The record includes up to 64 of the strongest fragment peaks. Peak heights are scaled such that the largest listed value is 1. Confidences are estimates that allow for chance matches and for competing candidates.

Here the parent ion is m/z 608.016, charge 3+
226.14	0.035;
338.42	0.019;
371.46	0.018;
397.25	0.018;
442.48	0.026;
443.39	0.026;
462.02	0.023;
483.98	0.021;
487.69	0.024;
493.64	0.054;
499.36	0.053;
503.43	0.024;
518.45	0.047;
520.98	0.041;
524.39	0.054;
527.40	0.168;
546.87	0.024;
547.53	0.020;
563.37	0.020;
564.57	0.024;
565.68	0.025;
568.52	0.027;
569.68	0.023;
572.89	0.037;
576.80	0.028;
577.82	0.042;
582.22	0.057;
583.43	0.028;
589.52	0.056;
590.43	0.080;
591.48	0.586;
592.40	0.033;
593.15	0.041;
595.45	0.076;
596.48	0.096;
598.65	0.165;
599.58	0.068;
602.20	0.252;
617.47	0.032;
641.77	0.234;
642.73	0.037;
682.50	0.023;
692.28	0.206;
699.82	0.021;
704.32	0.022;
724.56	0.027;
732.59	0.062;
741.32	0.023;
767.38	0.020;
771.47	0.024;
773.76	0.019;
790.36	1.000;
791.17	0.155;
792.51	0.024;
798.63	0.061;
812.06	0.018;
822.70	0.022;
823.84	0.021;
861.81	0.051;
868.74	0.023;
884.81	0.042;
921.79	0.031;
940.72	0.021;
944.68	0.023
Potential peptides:
1) QDPVTGAIRPVVFLPGR | very high, 99%
Modified residues: none | Chemical formula: C83H136N24O22 | Theoretical neutral mass: 1821.0261 Da | Share of listed intensity explained: 47% | Bond coverage: 7 of 16 | Measured neutral mass: 1821.026 Da | Residues whose order the peaks leave open: Q1-D2, P3-V4, A7-R9, P10-V12, L14-R17
Peak labels: {"y15++": 790.36, "parent-H2O+++": 602.20, "y12++": 641.77, "y13++": 692.28, "y15+++": 527.40, "b6": 598.65, "b6 isotope": 599.58, "y5": 589.52, "y8": 884.81, "y4": 442.48}

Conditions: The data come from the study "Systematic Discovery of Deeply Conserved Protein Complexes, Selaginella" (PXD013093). The sample is from Selaginella moellendorffii. Conditions of this sample: run type: fraction series; material: green tissue; extract: native protein extract, size exclusion chromatography; fraction: SEC fraction 03. Cleavage enzyme: trypsin. For these measurements the instrument was Orbitrap Fusion Lumos. Fragment m/z values are accurate only to about 0.5.